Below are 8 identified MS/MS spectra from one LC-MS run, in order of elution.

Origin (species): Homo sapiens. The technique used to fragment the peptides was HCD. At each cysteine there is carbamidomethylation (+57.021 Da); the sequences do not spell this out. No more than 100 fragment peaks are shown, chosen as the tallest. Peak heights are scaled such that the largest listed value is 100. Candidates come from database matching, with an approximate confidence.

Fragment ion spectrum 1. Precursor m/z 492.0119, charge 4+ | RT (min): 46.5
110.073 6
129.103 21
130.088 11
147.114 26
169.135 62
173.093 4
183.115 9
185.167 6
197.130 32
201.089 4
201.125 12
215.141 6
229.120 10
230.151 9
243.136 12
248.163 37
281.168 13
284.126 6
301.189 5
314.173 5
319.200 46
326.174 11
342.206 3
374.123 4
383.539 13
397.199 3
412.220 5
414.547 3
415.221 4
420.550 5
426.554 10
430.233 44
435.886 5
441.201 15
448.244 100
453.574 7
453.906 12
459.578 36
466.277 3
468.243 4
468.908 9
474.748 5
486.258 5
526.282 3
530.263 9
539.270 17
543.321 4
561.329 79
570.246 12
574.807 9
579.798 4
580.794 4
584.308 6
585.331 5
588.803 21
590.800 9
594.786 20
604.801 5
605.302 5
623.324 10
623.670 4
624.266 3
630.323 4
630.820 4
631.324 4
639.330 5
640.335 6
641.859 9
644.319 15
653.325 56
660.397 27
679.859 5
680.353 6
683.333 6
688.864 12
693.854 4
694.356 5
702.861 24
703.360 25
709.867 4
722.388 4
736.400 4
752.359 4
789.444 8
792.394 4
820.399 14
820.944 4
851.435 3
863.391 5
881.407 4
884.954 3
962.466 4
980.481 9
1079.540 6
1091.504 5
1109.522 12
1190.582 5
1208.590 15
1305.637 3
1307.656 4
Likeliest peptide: PVEDELHKEVEVIEATK (0.99)
Precursor mass error: +4.2 ppm
Peak annotations: {"110.07": "imm. H", "129.10": "y1-H2O", "130.09": "y1-NH3", "147.11": "y1", "169.14": "a2", "173.09": "internal AT", "197.13": "b2", "201.09": "internal EA", "201.13": "internal VE-CO", "215.14": "internal EL-CO", "229.12": "internal VE", "230.15": "y2-H2O", "243.14": "internal EL", "248.16": "y2", "281.17": "y5 2+", "301.19": "y3-H2O", "314.17": "internal IEA", "319.20": "y3", "326.17": "b3", "342.21": "internal EVI", "374.12": "internal EDE", "415.22": "internal IEAT", "430.23": "y4-H2O", "435.89": "b11 3+", "441.20": "b4", "448.24": "y4", "468.91": "b12 3+", "474.75": "b8 2+", "486.26": "internal KEVE", "530.26": "b9-H2O 2+", "539.27": "b9 2+", "543.32": "y5-H2O", "561.33": "y5", "570.25": "b5", "579.80": "b10-H2O 2+", "588.80": "b10 2+", "641.86": "y11 2+", "644.32": "b11-H2O 2+", "653.33": "b11 2+", "660.40": "y6", "683.33": "b6", "693.85": "b12-H2O 2+", "694.36": "b12-H2O 2+ isotope", "702.86": "b12 2+", "703.36": "b12 2+ isotope", "789.44": "y7", "884.95": "y15 2+", "1305.64": "b11"}

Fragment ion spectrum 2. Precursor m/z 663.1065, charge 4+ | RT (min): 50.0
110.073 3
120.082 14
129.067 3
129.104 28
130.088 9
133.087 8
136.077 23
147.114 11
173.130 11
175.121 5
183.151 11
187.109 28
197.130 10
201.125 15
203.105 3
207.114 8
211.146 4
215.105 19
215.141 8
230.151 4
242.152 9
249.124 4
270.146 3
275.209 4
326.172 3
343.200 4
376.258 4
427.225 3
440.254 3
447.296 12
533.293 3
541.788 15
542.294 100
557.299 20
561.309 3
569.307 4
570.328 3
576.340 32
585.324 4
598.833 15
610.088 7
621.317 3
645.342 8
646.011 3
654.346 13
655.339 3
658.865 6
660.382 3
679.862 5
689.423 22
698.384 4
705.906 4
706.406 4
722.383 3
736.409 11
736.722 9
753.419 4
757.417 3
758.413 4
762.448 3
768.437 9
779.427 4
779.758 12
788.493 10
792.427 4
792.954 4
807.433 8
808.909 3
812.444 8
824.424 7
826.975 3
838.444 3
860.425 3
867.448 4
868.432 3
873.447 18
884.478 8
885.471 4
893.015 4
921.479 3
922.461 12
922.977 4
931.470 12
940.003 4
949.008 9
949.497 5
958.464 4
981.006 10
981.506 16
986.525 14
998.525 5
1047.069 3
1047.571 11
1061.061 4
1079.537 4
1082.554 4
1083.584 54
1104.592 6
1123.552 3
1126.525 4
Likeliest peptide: DVVKDPVEDELHKEVEVIEATKK (0.99)
Precursor mass error: +2.3 ppm
Peak annotations: {"110.07": "imm. H", "129.10": "y1-H2O", "130.09": "y1-NH3", "147.11": "y1", "187.11": "a2", "215.11": "b2", "270.15": "b5-H2O 2+", "275.21": "y2", "326.17": "internal PVE", "343.20": "internal VKD", "376.26": "y3", "440.25": "internal VKDP", "447.30": "y4", "557.30": "b5", "576.34": "y5", "621.32": "b16 3+", "654.35": "b6", "689.42": "y6", "698.38": "y18 3+", "705.91": "y12 2+", "706.41": "y12 2+ isotope", "736.72": "y19 3+", "753.42": "b7", "762.45": "y13 2+", "779.43": "y20 3+", "788.49": "y7", "808.91": "b14-NH3 2+", "812.44": "y21 3+", "826.98": "y14 2+", "884.48": "y15 2+", "922.46": "b16-H2O 2+", "931.47": "b16 2+", "940.00": "y16-H2O 2+", "949.01": "y16 2+", "981.01": "b17 2+", "981.51": "b17 2+ isotope", "1047.07": "y18 2+", "1104.59": "y19 2+", "1126.53": "b10"}

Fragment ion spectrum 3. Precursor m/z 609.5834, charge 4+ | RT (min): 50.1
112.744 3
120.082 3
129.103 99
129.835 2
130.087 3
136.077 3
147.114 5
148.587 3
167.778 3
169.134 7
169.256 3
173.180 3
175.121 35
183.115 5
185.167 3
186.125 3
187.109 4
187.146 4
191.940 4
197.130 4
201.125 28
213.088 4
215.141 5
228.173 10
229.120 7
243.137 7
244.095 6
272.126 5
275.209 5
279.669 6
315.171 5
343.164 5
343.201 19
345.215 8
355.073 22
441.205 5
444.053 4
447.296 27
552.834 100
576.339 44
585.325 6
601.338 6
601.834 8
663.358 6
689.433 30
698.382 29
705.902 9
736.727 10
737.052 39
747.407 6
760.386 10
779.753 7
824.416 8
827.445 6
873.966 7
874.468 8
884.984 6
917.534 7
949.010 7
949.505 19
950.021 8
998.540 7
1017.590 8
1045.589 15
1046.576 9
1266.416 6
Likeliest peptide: VKDPVEDELHKEVEVIEATKK (0.99)
Precursor mass error: +3.7 ppm
Peak annotations: {"129.10": "y1-H2O", "130.09": "y1-NH3", "147.11": "y1", "228.17": "b2", "275.21": "y2", "279.67": "y5-H2O 2+", "343.20": "b3", "345.22": "y6 2+", "441.21": "internal DPVE", "447.30": "y4", "576.34": "y5", "689.43": "y6", "698.38": "y18 3+", "705.90": "y12 2+", "736.73": "y19 3+", "824.42": "b14 2+", "873.97": "b15 2+", "874.47": "b15 2+ isotope", "917.53": "y8", "949.01": "y16 2+", "998.54": "y17 2+"}

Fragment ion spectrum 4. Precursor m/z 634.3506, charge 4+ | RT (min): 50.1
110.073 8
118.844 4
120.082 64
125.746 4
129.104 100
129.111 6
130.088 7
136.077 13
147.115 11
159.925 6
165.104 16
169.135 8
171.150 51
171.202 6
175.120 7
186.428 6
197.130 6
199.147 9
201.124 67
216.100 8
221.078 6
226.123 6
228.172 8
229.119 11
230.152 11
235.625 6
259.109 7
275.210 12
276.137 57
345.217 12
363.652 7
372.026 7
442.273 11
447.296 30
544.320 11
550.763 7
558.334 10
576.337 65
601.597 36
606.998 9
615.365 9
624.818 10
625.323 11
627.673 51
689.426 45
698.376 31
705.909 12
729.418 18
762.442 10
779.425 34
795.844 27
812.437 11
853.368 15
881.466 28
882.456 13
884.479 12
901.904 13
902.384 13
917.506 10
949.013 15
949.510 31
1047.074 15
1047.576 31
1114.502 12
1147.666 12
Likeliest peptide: VVKDPVEDELHKEVEVIEATKK (0.99)
Precursor mass error: +3.7 ppm
Peak annotations: {"110.07": "imm. H", "129.10": "y1-H2O", "130.09": "y1-NH3", "147.12": "y1", "171.15": "a2", "199.15": "b2", "275.21": "y2", "345.22": "y6 2+", "442.27": "b4", "447.30": "y4", "558.33": "y5-H2O", "576.34": "y5", "689.43": "y6", "698.38": "y18 3+", "705.91": "y12 2+", "762.44": "y13 2+", "779.43": "y20 3+", "812.44": "y21 3+", "882.46": "b8", "884.48": "y15 2+", "949.01": "y16 2+", "949.51": "y16 2+ isotope", "1047.07": "y18 2+", "1047.58": "y18 2+ isotope"}

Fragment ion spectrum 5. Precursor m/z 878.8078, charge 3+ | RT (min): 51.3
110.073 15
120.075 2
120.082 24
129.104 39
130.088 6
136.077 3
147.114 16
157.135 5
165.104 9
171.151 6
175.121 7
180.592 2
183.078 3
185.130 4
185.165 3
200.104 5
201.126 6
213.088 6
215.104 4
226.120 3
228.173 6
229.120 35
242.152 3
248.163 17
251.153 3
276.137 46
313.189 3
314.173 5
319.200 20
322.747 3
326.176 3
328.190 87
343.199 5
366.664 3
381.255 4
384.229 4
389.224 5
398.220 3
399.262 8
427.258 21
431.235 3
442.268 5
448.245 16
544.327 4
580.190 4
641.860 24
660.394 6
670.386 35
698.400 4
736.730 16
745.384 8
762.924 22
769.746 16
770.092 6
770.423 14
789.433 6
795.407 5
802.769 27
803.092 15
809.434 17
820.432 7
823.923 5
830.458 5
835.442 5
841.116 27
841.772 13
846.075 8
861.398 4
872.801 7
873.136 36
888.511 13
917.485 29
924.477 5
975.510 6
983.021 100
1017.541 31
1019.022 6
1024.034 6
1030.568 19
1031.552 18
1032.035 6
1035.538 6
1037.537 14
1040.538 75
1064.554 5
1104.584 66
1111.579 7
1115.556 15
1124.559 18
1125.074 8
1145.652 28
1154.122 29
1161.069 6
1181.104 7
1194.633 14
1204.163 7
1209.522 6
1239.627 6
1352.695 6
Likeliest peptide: IDVVKDPVEDELHKEVEVIEATK (0.99)
Precursor mass error: +8.2 ppm
Peak annotations: {"110.07": "imm. H", "129.10": "y1-H2O", "130.09": "y1-NH3", "147.11": "y1", "201.13": "a2", "213.09": "internal DP", "215.10": "internal DV", "228.17": "internal VK", "229.12": "b2", "248.16": "y2", "251.15": "internal LH", "314.17": "internal DVV", "319.20": "y3", "326.18": "internal PVE", "328.19": "b3", "343.20": "internal VKD", "399.26": "a4", "427.26": "b4", "442.27": "internal DVVK", "448.25": "y4", "641.86": "y11 2+", "660.39": "y6", "670.39": "b6", "698.40": "y12 2+", "745.38": "b13 2+", "762.92": "y13 2+", "769.75": "y20 3+", "789.43": "y7", "802.77": "y21 3+", "809.43": "b14 2+", "820.43": "y14 2+", "841.12": "y22 3+", "872.80": "prec-H2O 3+", "873.14": "prec-NH3 3+", "888.51": "y8", "983.02": "y17 2+", "1017.54": "y9", "1032.04": "y18-NH3 2+", "1037.54": "b18 2+", "1040.54": "y18 2+", "1104.58": "y19 2+", "1145.65": "y10", "1154.12": "y20 2+", "1194.63": "y21-H2O 2+", "1239.63": "b11", "1352.70": "b12"}

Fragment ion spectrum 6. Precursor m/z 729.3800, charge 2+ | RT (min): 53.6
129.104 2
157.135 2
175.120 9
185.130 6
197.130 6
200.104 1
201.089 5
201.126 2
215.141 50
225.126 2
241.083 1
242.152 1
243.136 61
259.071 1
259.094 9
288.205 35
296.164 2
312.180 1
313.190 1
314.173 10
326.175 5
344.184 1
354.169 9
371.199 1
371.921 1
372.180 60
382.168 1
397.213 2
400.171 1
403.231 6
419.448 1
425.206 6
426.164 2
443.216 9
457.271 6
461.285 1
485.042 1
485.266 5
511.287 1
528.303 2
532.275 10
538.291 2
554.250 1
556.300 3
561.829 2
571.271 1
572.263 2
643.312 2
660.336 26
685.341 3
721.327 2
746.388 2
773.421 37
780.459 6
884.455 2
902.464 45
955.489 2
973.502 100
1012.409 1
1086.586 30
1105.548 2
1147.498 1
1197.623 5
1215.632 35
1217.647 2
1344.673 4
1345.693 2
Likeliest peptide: LEEIAELQEDIR (0.99)
Precursor mass error: +3.1 ppm
Peak annotations: {"157.14": "internal IA-CO", "175.12": "y1", "185.13": "internal IA", "201.09": "internal AE", "215.14": "a2", "225.13": "b2-H2O", "241.08": "internal EE-H2O", "242.15": "internal LQ", "243.14": "b2", "259.09": "internal EE", "288.21": "y2", "296.16": "internal EIA-H2O", "314.17": "internal EIA", "344.18": "a3", "354.17": "b3-H2O", "372.18": "b3", "403.23": "y3", "443.22": "internal EEIA", "457.27": "a4", "485.27": "b4", "528.30": "a5", "532.28": "y4", "538.29": "b5-H2O", "556.30": "b5", "643.31": "y5-NH3", "660.34": "y5", "685.34": "b6", "773.42": "y6", "884.46": "y7-H2O", "902.46": "y7", "955.49": "y8-H2O", "973.50": "y8", "1086.59": "y9", "1197.62": "y10-H2O", "1215.63": "y10", "1344.67": "y11"}

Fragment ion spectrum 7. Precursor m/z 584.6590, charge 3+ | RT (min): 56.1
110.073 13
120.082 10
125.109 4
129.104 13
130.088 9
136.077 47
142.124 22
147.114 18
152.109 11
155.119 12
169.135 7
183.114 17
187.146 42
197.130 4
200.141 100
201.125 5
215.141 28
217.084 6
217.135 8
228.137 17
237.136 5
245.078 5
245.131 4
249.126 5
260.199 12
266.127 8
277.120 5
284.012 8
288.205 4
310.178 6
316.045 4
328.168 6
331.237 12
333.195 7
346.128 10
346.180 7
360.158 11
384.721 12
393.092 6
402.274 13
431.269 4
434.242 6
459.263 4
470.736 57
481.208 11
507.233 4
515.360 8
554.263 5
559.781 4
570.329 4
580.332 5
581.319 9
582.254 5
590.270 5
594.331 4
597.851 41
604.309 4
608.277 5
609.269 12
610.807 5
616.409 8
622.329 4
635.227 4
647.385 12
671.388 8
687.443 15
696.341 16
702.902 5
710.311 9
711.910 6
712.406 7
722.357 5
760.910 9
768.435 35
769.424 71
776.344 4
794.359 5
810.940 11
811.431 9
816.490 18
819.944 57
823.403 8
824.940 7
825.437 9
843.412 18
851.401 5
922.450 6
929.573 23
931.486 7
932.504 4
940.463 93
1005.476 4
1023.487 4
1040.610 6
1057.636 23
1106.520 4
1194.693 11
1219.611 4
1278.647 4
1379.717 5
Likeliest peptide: LTDEVHQLEATIAALK (0.99)
Precursor mass error: +4.9 ppm
Peak annotations: {"110.07": "imm. H", "129.10": "y1-H2O", "130.09": "y1-NH3", "147.11": "y1", "187.15": "a2", "197.13": "b2-H2O", "215.14": "b2", "260.20": "y2", "331.24": "y3", "346.13": "internal TDE", "402.27": "y4", "481.21": "internal DEVH", "515.36": "y5", "559.78": "b10-H2O 2+", "597.85": "y11 2+", "616.41": "y6", "647.39": "y12 2+", "687.44": "y7", "702.90": "y13-H2O 2+", "711.91": "y13 2+", "712.41": "y13 2+ isotope", "760.91": "y14-NH3 2+", "769.42": "y14 2+", "810.94": "y15-H2O 2+", "811.43": "y15-NH3 2+", "816.49": "y8", "819.94": "y15 2+", "823.40": "b7", "929.57": "y9", "1040.61": "y10-NH3", "1057.64": "y10", "1194.69": "y11", "1219.61": "b11-H2O"}

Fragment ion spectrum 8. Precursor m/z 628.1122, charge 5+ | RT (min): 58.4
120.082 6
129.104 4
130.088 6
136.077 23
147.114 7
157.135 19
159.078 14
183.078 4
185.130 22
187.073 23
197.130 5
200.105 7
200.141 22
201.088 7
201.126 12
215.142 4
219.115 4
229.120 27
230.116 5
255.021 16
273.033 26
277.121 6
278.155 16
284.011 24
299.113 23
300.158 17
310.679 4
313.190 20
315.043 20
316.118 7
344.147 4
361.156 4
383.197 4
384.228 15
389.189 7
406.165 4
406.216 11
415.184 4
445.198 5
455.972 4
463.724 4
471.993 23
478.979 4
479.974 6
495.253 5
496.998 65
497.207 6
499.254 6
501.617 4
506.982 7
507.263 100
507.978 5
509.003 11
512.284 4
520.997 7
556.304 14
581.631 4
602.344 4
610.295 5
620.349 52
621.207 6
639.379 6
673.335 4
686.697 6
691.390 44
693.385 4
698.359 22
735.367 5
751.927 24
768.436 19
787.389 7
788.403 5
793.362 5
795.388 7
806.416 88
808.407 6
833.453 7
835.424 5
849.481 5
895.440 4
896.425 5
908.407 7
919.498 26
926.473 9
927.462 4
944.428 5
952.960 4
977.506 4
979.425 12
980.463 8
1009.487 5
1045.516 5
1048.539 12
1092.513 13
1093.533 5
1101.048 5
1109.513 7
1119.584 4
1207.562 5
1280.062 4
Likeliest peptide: VNRWKEMLDKCLTDLDAEIDALTQMK (0.90)
Precursor mass error: -5.0 ppm
Peak annotations: {"129.10": "y1-H2O", "130.09": "y1-NH3", "147.11": "y1", "278.16": "y2", "300.16": "internal LDA", "310.68": "y5 2+", "316.12": "internal DAE", "344.15": "internal DLD", "361.16": "internal TQM", "389.19": "y3-NH3", "406.22": "y3", "415.18": "internal DLDA", "445.20": "internal TDLD", "507.26": "y4", "556.30": "b4", "602.34": "y5-H2O", "620.35": "y5", "673.34": "b16 3+", "691.39": "y6", "788.40": "y7-H2O", "806.42": "y7", "895.44": "b14 2+", "919.50": "y8", "926.47": "b7-H2O", "927.46": "b7-NH3", "1009.49": "b16 2+", "1048.54": "y9", "1101.05": "b18-NH3 2+", "1119.58": "y10"}